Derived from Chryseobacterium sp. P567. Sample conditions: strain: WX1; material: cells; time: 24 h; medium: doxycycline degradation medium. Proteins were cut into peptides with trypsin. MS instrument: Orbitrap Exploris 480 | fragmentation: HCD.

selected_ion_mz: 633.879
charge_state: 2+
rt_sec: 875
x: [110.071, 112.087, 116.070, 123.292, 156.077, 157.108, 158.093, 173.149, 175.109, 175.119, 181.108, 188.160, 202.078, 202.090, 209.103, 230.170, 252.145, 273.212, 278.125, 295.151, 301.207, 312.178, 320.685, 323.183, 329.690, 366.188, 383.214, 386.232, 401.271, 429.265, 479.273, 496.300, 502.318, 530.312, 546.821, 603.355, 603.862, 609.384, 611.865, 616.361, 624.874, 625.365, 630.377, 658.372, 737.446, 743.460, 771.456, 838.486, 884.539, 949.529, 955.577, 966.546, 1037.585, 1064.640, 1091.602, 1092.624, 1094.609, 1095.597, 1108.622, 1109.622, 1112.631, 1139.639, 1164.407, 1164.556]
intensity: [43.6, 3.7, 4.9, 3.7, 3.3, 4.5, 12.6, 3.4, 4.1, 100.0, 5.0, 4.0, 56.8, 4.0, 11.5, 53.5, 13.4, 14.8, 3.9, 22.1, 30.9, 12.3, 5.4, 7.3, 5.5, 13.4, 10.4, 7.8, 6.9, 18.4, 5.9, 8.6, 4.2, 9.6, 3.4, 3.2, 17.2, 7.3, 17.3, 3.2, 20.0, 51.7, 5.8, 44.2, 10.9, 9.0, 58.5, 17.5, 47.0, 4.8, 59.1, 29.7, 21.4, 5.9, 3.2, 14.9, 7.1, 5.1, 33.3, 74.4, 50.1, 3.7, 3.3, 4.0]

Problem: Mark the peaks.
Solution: imm. H at 110.071 | imm. R-NH3 at 112.087 | y(1)-H2O at 157.108 | y(1)-NH3 at 158.093 | y(1) at 175.119 | int AH-CO at 181.108 | int AH at 209.103 | intact tag at 230.170 | a(1) at 273.212 | y(2)-NH3 at 295.151 | b(1) at 301.207 | y(2) at 312.178 | y(3)-NH3 at 366.188 | y(3) at 383.214 | a(2) at 401.271 | b(2) at 429.265 | y(4)-NH3 at 479.273 | y(4) at 496.300 | a(3) at 502.318 | b(3) at 530.312 | b(8) 2+ at 546.821 | y(5) at 609.384 | prec-H2O 2+ at 624.874 | prec-NH3 2+ at 625.365 | a(4) at 630.377 | b(4) at 658.372 | y(6) at 737.446 | a(5) at 743.460 | b(5) at 771.456 | y(7) at 838.486 | b(6) at 884.539 | y(8)-NH3 at 949.529 | b(7) at 955.577 | y(8) at 966.546

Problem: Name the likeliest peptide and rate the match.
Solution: {"[TMT6plex]-AQTQIIAHR": 0.99}

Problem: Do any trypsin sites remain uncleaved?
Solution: None were missed.

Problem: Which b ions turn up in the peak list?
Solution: b1, b2, b3, b4, b5, b6, b7 and b8.